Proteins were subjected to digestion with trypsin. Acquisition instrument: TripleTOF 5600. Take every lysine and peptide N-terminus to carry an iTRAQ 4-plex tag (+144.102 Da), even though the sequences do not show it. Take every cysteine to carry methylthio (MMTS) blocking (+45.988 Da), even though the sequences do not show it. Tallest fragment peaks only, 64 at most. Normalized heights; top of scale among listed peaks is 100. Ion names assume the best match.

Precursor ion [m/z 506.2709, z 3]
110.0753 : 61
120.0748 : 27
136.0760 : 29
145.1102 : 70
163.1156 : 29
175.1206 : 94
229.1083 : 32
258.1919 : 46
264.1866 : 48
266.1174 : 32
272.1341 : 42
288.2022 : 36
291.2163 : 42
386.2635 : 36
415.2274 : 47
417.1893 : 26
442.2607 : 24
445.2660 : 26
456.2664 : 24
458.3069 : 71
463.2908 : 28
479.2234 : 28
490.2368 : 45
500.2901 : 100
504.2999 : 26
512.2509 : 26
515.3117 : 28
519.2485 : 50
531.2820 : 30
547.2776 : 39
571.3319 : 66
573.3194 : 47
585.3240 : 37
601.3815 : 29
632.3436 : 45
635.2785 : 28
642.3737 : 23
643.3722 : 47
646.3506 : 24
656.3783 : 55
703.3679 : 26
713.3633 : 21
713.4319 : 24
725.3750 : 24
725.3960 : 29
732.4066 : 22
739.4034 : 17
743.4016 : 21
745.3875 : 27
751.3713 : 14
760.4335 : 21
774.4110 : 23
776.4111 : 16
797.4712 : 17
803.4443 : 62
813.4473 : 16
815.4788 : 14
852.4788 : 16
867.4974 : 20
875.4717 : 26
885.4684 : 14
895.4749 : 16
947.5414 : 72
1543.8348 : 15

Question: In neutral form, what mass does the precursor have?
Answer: 1515.791 Da, calculated as (m/z − 1.00728) × 3.

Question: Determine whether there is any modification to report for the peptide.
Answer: None.

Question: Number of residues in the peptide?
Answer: Residue count: 15.

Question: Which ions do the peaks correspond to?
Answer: 175.1206 is y1, 519.2485 is y5, 632.3436 is y6, 703.3679 is y7, 774.4110 is y8, 875.4717 is y9, 258.1919 is b1, 500.2901 is b4, 571.3319 is b5, 642.3737 is b6, 272.1341 is y2-H2O, 725.3960 is b7-H2O, 867.4974 is b9-H2O, 145.1102 is whole tag

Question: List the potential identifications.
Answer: LAGNAATAALSAADR (high)

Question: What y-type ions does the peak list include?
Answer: y1, y5, y6, y7, y8 and y9.

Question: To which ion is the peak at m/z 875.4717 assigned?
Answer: What appears at m/z 875.4717 is y9, namely the last 9 residues (TAALSAADR), charge 1+.